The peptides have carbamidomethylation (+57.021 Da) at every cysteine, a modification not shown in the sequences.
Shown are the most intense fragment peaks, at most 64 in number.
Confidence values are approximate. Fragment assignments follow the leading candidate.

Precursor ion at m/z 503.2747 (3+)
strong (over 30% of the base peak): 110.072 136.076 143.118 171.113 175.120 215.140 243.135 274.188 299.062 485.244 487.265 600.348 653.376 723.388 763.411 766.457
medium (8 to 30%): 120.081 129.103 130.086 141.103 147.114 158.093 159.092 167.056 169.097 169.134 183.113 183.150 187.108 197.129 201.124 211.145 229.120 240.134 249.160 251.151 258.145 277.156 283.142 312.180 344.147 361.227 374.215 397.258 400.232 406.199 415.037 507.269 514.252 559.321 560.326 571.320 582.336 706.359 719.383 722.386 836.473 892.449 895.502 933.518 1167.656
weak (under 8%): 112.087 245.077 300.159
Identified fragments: 110.072 immonium H; 129.103 y1-H2O; 130.086 y1-NH3; 143.118 a2; 147.114 y1; 171.113 b2; 344.147 int VED; 397.258 y3; 514.252 b5; 582.336 y5; 653.376 y6; 766.457 y7; 895.502 y8
Candidate: VAVEDVEIAGQHIK [almost certain]
Chemical formula: C66H110N18O22
Mass error: -1.3 ppm
Share of listed intensity explained: 23%
Bond coverage: 8 of 13
From protein: Pentalenic acid synthase (SRIMR7_01710, A0ABY3YSC3)
Location: 312-325
Measured neutral mass: 1506.802 Da

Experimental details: Taxonomy: Streptomyces rimosus subsp. rimosus. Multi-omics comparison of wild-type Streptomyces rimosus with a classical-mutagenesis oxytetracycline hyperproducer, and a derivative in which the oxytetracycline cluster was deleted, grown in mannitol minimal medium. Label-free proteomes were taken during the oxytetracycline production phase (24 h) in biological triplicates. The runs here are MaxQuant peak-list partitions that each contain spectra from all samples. Experimental condition: material: cells. Digested with trypsin. Analysis was carried out on Q Exactive HF. Fragments with a clear isotope pattern were recalculated as singly charged ions.